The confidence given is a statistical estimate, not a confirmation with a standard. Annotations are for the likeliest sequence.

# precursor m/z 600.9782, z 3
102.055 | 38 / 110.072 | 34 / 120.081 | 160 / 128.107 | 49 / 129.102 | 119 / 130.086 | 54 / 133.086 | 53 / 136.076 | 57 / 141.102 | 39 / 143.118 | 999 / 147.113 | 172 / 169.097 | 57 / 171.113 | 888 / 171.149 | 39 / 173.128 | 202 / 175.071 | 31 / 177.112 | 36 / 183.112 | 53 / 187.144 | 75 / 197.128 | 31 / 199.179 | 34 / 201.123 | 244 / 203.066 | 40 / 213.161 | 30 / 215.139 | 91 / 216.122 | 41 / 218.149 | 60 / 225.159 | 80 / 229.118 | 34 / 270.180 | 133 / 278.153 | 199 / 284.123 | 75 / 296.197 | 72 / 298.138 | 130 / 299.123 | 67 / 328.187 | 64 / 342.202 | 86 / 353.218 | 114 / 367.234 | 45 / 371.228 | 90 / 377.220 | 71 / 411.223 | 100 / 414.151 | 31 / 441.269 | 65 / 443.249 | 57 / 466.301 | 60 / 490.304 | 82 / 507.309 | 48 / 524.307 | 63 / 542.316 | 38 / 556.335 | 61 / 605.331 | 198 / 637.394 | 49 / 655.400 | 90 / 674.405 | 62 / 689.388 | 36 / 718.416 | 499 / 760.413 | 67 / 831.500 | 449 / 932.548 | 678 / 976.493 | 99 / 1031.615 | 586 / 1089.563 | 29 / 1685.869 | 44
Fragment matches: y1 at 147.113, y2 at 218.149, y6 at 689.388, y7 at 760.413, y9 at 976.493, y10 at 1089.563, y16 at 1685.869, b2 at 203.066, y1-H2O at 129.102, y1-NH3 at 130.086, y2-NH3 at 201.123, y4-NH3 at 443.249, b3-H2O at 284.123, a2 at 175.071, imm. E at 102.055
Putative peptide: DSVPAELLSEATQELAK
Match confidence: 90%
Lower-ranked matches: none
Modified residues: none
Molecular formula: C77H129N19O30
Precursor mass error: -1.4 ppm
Share of listed intensity explained: 14%
Backbone bonds with an ion: 8 of 16
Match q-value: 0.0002
From protein: Macrophage migration inhibitory factor (mif, Q0ZBR7)
Position in protein: 13-29
Species: Danio rerio
Measured neutral mass: 1799.913 Da
Residues the ladder does not order: V3-L7, S9-E10, T12-L15

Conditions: The analysed material came from Danio rerio. The sample: material: larval heads. The digesting enzyme was trypsin. The peptides were measured on Q Exactive. Peaks come from MaxQuant's processed lists, in which most multiply charged fragments are given as 1+.